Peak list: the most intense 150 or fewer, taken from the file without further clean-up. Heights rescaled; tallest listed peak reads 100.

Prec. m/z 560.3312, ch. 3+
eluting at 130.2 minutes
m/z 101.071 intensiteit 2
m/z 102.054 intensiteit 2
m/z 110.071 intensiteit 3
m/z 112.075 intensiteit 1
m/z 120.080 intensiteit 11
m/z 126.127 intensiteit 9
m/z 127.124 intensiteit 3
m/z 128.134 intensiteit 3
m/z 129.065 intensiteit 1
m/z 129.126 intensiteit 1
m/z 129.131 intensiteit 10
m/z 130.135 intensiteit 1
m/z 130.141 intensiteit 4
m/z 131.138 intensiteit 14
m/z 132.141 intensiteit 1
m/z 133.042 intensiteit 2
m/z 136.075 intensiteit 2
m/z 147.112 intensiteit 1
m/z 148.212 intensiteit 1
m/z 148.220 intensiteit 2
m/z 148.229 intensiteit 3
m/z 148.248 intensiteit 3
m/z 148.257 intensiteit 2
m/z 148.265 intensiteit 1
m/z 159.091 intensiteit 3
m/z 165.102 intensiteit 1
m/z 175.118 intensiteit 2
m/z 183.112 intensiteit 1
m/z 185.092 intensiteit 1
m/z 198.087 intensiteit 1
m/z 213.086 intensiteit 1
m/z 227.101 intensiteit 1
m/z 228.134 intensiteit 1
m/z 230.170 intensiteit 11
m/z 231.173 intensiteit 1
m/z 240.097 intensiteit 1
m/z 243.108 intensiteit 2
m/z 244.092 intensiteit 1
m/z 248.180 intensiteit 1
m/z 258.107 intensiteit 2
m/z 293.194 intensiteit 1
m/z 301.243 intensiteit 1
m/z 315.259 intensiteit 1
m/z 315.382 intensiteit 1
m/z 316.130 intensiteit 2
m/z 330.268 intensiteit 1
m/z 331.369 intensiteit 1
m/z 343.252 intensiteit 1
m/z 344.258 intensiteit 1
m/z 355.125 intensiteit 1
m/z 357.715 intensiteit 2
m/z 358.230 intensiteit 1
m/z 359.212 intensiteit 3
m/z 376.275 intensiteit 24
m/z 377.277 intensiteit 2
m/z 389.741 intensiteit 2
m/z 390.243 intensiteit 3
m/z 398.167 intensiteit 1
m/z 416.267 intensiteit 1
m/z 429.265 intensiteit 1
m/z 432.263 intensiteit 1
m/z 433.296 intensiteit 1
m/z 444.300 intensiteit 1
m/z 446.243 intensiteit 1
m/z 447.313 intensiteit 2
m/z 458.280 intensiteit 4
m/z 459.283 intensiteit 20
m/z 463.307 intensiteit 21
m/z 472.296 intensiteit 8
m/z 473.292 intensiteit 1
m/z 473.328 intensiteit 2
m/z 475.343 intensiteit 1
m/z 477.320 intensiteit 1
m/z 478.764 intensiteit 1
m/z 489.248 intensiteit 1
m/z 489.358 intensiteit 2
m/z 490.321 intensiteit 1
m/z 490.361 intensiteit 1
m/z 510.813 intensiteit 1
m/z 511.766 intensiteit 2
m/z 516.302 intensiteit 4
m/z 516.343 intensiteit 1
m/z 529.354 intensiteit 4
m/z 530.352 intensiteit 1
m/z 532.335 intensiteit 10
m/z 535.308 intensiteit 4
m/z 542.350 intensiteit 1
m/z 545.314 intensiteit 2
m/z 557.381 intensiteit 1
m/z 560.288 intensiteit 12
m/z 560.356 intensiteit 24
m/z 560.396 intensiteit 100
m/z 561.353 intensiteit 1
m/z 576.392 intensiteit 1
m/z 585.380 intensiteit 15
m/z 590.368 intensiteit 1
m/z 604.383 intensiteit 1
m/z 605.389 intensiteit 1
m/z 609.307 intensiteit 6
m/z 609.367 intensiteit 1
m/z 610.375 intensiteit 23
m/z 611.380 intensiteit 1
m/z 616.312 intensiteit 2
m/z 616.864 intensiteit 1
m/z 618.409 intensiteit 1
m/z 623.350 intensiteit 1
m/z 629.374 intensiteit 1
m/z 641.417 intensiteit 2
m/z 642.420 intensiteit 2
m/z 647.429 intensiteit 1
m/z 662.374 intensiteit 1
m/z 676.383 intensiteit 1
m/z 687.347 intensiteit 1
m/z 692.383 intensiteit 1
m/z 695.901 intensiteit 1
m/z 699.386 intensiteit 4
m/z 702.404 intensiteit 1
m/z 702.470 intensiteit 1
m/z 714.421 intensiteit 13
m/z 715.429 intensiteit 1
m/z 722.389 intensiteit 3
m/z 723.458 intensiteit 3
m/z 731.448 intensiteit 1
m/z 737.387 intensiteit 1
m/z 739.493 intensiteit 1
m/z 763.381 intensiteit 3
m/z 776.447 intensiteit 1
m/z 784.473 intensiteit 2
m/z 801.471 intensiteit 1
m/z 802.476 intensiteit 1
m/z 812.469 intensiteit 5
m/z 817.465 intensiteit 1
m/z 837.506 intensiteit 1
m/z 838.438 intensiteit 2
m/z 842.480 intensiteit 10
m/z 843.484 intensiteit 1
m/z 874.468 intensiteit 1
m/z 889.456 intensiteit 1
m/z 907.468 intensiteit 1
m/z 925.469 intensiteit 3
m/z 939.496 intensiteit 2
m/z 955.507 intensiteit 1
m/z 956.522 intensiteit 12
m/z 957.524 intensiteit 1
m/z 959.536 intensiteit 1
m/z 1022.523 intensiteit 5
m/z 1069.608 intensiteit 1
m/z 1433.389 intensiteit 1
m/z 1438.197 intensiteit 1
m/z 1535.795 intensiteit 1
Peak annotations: 376.275 -> y1 +K[TMT6plex], 463.307 -> y2 +S, 610.375 -> y3 +F, 723.458 -> y4 +L, 837.506 -> y5 +N, 359.212 -> b1 +[TMT6plex]-E, 472.296 -> b2 +I, 585.380 -> b3 +L, 714.421 -> b4 +E, 842.480 -> b5 +Q, 956.522 -> b6 +N, 1069.608 -> b7 +L, 939.496 -> b6-17, 444.300 -> a2, 557.381 -> a3, 228.134 -> internal NL, 240.097 -> internal EQ-18, 243.108 -> internal QN, 258.107 -> internal EQ, 101.071 -> immonium Q, 102.054 -> immonium E, 120.080 -> immonium F, 230.170 -> cleaved tag, 126.127 -> reporter ion, 127.124 -> reporter ion, 128.134 -> reporter ion, 129.126 -> reporter ion, 129.131 -> reporter ion, 130.135 -> reporter ion, 130.141 -> reporter ion, 131.138 -> reporter ion, 132.141 -> reporter ion 13C, 231.173 -> cleaved tag 13C, 377.277 -> y1 13C, 611.380 -> y3 13C, 715.429 -> b4 13C, 843.484 -> b5 13C, 957.524 -> b6 13C
Possible peptides: {"[TMT6plex]-EILEQNLFSK[TMT6plex]": 0.99}
PTMs: a TMT 6/10/11-plex tag on the N-terminus and a TMT 6/10/11-plex tag on K10
Bonds covered: 9 of 9
Source protein: Protein HTATIP2 (HTATIP2, A0ABI7Z7N9)
Position in protein: 87-96
Observed mass: 1677.972 Da

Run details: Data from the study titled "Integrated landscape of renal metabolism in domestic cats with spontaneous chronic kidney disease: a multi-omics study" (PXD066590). Species sampled: Felis catus. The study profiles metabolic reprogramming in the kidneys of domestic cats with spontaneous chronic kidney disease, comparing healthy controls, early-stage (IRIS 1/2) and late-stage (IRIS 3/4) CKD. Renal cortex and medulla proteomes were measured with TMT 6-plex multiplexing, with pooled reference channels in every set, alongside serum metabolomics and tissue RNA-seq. Proteins were proteolysed with trypsin. The instrument used was Orbitrap Fusion Lumos.